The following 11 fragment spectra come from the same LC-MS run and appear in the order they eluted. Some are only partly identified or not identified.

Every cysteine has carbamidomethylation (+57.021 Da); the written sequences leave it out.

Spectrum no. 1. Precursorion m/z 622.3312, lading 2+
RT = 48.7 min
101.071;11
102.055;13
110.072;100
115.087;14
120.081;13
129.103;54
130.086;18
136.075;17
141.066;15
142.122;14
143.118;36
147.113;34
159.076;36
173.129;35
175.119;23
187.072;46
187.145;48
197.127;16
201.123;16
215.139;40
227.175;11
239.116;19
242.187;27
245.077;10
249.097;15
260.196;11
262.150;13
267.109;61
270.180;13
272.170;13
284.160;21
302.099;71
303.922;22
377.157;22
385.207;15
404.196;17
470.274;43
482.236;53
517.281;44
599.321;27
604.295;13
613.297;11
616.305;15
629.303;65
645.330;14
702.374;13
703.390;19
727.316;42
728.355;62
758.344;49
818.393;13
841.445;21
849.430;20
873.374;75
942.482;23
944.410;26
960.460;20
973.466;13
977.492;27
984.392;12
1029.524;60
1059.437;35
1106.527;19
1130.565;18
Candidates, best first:
  ITSTLEEPTPR, probability 0.99
Precursor error: +1.8 ppm
Intensity explained: 24%
Labelled peaks: 102.06: imm. E | 175.12: y1 | 187.15: a2 | 197.13: b2-H2O | 215.14: b2 | 272.17: y2 | 284.16: b3-H2O | 385.21: b4-H2O | 470.27: y4 | 599.32: y5 | 728.36: y6 | 841.45: y7 | 942.48: y8 | 1029.52: y9 | 1130.57: y10
Probably co-isolated: ADDADEFGYSR (2+, m/z 623.26): 187.07: b2 | 262.15: y2 | 302.10: b3 | 482.24: y4 | 629.30: y5 | 758.34: y6 | 873.37: y7 | 944.41: y8 | 1059.44: y9

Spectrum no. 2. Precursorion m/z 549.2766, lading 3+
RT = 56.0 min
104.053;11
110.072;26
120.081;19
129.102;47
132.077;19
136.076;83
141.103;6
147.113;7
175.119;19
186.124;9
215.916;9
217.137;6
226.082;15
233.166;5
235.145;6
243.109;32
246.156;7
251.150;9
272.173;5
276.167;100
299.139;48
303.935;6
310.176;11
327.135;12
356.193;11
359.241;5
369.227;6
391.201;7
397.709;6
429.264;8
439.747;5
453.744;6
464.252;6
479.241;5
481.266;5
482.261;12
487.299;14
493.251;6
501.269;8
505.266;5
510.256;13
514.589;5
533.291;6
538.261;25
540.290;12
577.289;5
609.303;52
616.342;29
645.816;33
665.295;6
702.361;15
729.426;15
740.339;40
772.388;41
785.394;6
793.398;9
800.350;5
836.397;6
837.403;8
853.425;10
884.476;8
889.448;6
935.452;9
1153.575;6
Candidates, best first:
  NQLHGDKLMAFDTR, probability 0.99
Precursor error: +2.3 ppm
Intensity explained: 49%
Labelled peaks: 104.05: imm. M | 110.07: imm. H | 120.08: imm. F | 175.12: y1 | 226.08: b2-NH3 | 243.11: b2 | 251.15: internal-LH | 276.17: y2 | 356.19: b3 | 453.74: b8 2+ | 482.26: y8-H2O 2+ | 493.25: b4 | 510.26: b9-H2O 2+ | 538.26: y4 | 577.29: y10 2+ | 609.30: y5 | 645.82: y11 2+ | 665.30: b6 | 702.36: y12 2+ | 740.34: y6 | 793.40: b7 | 836.40: y7-NH3 | 853.43: y7 | 889.45: b8-NH3 | 1153.58: y10

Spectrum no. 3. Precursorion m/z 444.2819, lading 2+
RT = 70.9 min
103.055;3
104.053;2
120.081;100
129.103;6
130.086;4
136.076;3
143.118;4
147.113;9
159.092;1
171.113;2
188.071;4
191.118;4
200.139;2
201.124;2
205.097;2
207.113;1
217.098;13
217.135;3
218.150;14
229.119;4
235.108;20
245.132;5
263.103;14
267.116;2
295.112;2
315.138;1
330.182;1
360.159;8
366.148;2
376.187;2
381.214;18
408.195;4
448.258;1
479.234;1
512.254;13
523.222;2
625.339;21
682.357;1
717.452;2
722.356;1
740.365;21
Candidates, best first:
  GLAVTLSVK, probability 0.90
Precursor error: +0.5 ppm
Intensity explained: 8%
Labelled peaks: 129.10: y1-H2O | 130.09: y1-NH3 | 143.12: a2 | 147.11: y1 | 171.11: b2 | 717.45: y7

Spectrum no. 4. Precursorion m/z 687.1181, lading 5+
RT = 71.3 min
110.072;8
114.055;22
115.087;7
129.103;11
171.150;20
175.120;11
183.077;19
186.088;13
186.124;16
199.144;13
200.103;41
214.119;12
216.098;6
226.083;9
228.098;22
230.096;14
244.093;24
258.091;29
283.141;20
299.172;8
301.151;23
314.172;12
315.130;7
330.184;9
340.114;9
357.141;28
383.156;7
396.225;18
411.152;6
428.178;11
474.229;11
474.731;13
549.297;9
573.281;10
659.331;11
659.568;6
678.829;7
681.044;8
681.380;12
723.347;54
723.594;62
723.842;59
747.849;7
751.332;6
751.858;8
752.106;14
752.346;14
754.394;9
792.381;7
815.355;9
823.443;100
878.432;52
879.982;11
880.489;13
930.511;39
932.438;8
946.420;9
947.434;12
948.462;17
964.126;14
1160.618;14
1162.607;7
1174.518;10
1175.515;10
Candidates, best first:
  [Acetyl]-ANEANPCPCDIGHKLEYGGMGHEVQVEHIK, probability 0.90
Precursor error: +1.4 ppm
Intensity explained: 25%
Labelled peaks: 110.07: imm. H | 114.06: b1 | 129.10: y1-H2O | 200.10: a2 | 228.10: b2 | 283.14: internal-ANP | 315.13: internal-NEA | 340.11: b3-NH3 | 357.14: b3 | 411.15: b4-NH3 | 428.18: b4 | 474.23: y13 3+ | 754.39: y20 3+ | 792.38: y14 2+ | 878.43: y23 3+ | 964.13: y25 3+

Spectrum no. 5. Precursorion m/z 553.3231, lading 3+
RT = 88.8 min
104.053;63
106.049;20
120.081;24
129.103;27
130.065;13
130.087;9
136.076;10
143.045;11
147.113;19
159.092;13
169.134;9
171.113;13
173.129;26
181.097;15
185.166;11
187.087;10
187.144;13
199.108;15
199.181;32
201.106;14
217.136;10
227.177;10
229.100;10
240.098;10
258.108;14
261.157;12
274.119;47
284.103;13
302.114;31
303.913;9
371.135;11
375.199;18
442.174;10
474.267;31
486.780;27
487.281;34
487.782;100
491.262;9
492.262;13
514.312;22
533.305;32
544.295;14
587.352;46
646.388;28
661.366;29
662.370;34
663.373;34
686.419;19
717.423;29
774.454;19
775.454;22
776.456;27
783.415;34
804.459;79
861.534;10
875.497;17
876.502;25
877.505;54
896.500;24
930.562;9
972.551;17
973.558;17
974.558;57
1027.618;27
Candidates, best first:
  ILEQFPGGSIDLLKK, probability 0.90
Precursor error: +1.5 ppm
Intensity explained: 12%
Labelled peaks: 120.08: imm. F | 129.10: y1-H2O | 130.09: y1-NH3 | 147.11: y1 | 199.18: a2 | 227.18: b2 | 514.31: y10 2+ | 930.56: y9 | 1027.62: y10
Probably co-isolated: MPTLGLGTWK (2+, m/z 552.30): 229.10: b2 | 491.26: y4 | 661.37: y6 | 774.45: y7 | 875.50: y8 | 972.55: y9

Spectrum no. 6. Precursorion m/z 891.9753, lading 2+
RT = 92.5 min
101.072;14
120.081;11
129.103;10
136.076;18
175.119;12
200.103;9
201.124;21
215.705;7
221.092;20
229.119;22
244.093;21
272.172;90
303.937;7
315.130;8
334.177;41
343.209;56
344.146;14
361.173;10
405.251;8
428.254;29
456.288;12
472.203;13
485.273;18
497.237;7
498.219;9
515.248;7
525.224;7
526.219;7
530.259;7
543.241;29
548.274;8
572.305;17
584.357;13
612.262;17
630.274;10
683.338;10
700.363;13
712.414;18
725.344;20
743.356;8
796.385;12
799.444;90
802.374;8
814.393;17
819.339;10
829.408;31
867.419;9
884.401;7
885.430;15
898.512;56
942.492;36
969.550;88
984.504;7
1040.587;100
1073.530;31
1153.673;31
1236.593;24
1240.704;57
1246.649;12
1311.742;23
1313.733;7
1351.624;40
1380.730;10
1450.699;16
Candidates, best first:
  DLDQASLAAVSQQLAPR, probability 0.99
Precursor error: +5.0 ppm
Intensity explained: 66%
Labelled peaks: 101.07: imm. Q | 175.12: y1 | 200.10: internal-QA | 201.12: a2 | 229.12: b2 | 244.09: internal-DQ | 272.17: y2 | 315.13: internal-DQA | 343.21: y3 | 344.15: b3 | 472.20: b4 | 485.27: y9 2+ | 515.25: a5 | 526.22: b5-NH3 | 543.24: b5 | 584.36: y5 | 612.26: b6-H2O | 630.27: b6 | 712.41: y6 | 725.34: b7-H2O | 743.36: b7 | 796.39: b8-H2O | 799.44: y7 | 814.39: b8 | 867.42: b9-H2O | 885.43: b9 | 898.51: y8 | 969.55: y9 | 984.50: b10 | 1040.59: y10 | 1153.67: y11 | 1240.70: y12 | 1311.74: y13

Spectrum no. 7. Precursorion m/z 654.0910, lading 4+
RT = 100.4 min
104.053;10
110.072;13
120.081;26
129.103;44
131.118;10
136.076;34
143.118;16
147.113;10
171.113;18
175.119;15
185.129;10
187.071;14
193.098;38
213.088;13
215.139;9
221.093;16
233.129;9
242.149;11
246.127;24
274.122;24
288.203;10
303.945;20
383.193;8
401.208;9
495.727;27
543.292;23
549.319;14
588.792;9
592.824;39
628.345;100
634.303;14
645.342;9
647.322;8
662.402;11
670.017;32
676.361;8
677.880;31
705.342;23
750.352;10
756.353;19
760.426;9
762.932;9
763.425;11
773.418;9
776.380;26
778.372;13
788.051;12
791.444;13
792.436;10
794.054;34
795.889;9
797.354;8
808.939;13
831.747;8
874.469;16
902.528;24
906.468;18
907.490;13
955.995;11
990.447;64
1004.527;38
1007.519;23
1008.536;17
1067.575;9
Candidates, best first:
  HLLAHPSITDVAVIGVPDMTWGQR, probability 0.90
Precursor error: -7.0 ppm
Intensity explained: 29%
Labelled peaks: 104.05: imm. M | 110.07: imm. H | 175.12: y1 | 495.73: y8 2+ | 543.29: b10 2+ | 592.82: b11 2+ | 628.35: b12 2+ | 647.32: y5 | 677.88: b13 2+ | 762.93: b15 2+ | 778.37: y6 | 990.45: y8

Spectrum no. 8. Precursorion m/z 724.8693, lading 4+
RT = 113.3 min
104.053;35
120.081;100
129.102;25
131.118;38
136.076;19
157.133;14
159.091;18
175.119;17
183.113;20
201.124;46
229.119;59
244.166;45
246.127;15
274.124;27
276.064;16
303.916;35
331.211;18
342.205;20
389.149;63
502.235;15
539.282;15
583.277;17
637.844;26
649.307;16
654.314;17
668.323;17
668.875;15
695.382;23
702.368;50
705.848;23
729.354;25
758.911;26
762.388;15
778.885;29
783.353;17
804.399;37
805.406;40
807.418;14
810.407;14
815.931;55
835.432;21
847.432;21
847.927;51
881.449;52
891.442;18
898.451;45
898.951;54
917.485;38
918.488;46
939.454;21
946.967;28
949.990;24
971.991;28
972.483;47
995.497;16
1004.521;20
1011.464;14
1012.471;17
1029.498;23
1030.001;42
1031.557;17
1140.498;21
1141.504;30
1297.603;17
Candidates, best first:
  AKTQLMSMLMMNLESRPVIFEDVGR, probability 0.90
Precursor error: +0.1 ppm
Intensity explained: 30%
Labelled peaks: 104.05: imm. M | 120.08: imm. F | 175.12: y1 | 183.11: b2-NH3 | 331.21: y3 | 637.84: y11 2+ | 702.37: y12 2+ | 758.91: y13 2+ | 807.42: y14-NH3 2+ | 815.93: y14 2+ | 835.43: y7 | 881.45: y15 2+ | 891.44: b8 | 917.49: y8-NH3 | 946.97: y16 2+ | 1004.52: b9 | 1031.56: y9
Probably co-isolated: RLDFTGNLIEDIEDGTFSK (3+, m/z 724.03): 539.28: y5 | 654.31: y6 | 783.35: y7 | 804.40: b7 | 1011.46: y9

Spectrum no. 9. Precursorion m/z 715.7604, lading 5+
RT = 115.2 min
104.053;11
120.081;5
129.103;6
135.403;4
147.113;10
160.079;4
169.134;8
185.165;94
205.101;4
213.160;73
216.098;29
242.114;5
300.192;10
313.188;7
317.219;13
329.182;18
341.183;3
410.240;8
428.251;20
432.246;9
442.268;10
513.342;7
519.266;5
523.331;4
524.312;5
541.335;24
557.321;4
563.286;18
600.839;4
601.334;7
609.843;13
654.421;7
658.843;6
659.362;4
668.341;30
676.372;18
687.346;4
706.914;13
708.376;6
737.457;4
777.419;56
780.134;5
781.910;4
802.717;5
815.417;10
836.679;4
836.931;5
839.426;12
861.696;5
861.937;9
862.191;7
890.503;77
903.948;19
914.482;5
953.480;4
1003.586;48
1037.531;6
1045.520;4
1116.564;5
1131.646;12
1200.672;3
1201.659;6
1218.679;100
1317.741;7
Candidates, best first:
  MTLLHFLAELCENDHPEVLKFPDELAHVEK, probability 0.60
Labelled peaks: 104.05: imm. M | 120.08: imm. F | 129.10: y1-H2O | 147.11: y1 | 205.10: a2 | 519.27: y9 2+ | 668.34: y17 3+ | 802.72: y20 3+ | 1037.53: y9
Probably co-isolated: SGPVEDFVSLAMVGGHLEFR (3+, m/z 716.36): 242.11: b3 | 341.18: b4 | 815.42: y7 | 914.48: y8 | 1045.52: y9 | 1116.56: y10

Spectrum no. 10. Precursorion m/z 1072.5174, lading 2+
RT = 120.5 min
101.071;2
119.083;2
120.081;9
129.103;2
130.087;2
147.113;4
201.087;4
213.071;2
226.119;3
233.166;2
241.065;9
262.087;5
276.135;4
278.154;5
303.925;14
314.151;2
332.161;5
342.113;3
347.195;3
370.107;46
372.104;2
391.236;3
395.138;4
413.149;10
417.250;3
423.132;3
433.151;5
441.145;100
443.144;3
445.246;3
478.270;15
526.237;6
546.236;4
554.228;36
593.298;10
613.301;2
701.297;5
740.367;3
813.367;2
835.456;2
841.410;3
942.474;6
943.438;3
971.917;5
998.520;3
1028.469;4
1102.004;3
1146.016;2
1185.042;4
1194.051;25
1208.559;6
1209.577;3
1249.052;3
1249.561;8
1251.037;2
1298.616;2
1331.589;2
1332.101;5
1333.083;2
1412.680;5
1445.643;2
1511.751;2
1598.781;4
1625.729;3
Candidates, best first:
  TCGNISVDDLAYFLEVAEK, probability 0.90
Precursor error: +2.8 ppm
Intensity explained: 11%
Labelled peaks: 120.08: imm. F | 129.10: y1-H2O | 130.09: y1-NH3 | 147.11: y1 | 262.09: b2 | 347.20: y3 | 433.15: b4 | 546.24: b5 | 835.46: y7 | 998.52: y8 | 1412.68: y12 | 1511.75: y13 | 1598.78: y14

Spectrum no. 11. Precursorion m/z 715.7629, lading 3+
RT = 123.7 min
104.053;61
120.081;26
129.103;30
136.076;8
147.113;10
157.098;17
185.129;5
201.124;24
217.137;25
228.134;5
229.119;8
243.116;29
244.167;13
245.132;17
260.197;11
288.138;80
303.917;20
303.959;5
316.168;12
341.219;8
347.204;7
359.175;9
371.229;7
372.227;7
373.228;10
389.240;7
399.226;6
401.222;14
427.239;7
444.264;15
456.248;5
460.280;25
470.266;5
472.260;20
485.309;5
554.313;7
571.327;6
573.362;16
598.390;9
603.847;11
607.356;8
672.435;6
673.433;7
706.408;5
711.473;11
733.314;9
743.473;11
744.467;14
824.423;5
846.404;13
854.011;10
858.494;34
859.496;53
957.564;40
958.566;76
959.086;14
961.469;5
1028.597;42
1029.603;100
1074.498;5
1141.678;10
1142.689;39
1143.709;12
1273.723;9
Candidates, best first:
  DIPLLDRDNIGLVLLLQPK, probability 0.90
Precursor error: +4.6 ppm
Intensity explained: 12%
Labelled peaks: 129.10: y1-H2O | 147.11: y1 | 201.12: a2 | 229.12: b2 | 244.17: y2 | 372.23: y3 | 485.31: y4 | 598.39: y5 | 711.47: y6 | 854.01: y15 2+ | 959.09: y17 2+

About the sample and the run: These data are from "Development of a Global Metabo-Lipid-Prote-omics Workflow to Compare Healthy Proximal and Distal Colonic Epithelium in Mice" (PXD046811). The material is from Mus musculus. Sample details: genotype: wild type; health: healthy. Proteolysis: trypsin. Spectra from Q Exactive HF-X, fragmentation method HCD.